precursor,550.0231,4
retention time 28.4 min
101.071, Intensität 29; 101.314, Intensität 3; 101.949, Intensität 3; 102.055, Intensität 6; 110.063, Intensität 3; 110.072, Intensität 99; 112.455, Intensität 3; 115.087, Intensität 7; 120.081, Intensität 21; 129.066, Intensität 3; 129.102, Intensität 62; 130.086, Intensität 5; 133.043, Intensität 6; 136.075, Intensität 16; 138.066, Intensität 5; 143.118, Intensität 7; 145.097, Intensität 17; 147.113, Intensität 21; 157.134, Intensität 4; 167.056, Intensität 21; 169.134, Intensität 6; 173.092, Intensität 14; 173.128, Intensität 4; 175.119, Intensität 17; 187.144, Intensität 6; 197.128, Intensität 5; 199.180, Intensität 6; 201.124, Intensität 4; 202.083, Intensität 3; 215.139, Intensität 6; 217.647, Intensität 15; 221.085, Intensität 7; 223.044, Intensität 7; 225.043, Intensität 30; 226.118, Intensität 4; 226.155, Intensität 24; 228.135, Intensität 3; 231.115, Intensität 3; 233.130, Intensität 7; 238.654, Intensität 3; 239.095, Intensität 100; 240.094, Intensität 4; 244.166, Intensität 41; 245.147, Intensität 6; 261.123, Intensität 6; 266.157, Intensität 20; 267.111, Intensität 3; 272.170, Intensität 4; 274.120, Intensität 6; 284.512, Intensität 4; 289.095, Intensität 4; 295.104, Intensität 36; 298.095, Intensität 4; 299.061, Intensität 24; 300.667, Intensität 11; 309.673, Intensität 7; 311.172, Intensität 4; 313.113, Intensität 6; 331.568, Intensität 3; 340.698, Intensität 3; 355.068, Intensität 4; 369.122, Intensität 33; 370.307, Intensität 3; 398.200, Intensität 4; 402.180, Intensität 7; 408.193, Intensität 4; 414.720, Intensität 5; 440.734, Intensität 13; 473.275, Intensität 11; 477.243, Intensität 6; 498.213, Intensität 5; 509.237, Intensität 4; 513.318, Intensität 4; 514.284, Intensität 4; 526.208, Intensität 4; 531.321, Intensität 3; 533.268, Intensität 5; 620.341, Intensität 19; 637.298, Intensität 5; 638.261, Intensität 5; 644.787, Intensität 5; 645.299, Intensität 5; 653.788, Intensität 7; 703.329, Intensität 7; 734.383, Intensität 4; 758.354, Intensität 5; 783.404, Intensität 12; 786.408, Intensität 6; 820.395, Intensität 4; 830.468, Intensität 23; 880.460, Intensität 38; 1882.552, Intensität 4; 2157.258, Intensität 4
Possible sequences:
1) HKPVSNQVEC[+57.0215]HPYFTQPK as its M+1 isotope, probability 90%
Mods: carbamidomethylation on C10
Molecular formula: C98H146N28O28S
Monoisotopic mass: 2195.0582 Da
Matched intensity: 45%
Backbone bonds with an ion: 9 of 17
Species: Homo sapiens
Observed mass: 2196.063 Da (M+1 peak)
Matched peaks: immonium Q at 101.071, immonium E at 102.055, immonium H at 110.072, immonium F at 120.081, y1-H2O at 129.102, y1-NH3 at 130.086, immonium C(cam) at 133.043, immonium Y at 136.075, y1 at 147.113, y2-H2O at 226.155, y4-H2O(2+) at 228.135, y2 at 244.166, b2 at 266.157, int PYF at 408.193, y7(2+) at 440.734, y4 at 473.275, int PYFT at 509.237, int VEC[+57.0215]H at 526.208, y5 at 620.341, int PYFTQ at 637.298, y10-H2O(2+) at 644.787, y10(2+) at 653.788, y11(2+) at 703.329, y12-H2O(2+) at 758.354, y6 at 783.404, y7 at 880.460

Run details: Species of origin: Homo sapiens. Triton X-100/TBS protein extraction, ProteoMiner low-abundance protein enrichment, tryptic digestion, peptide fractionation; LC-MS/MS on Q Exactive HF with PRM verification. Experimental condition: material: liver tissue; method: LC-MS/MS, Q Exactive HF. Enzyme: trypsin. Note that fragmentation was by HCD.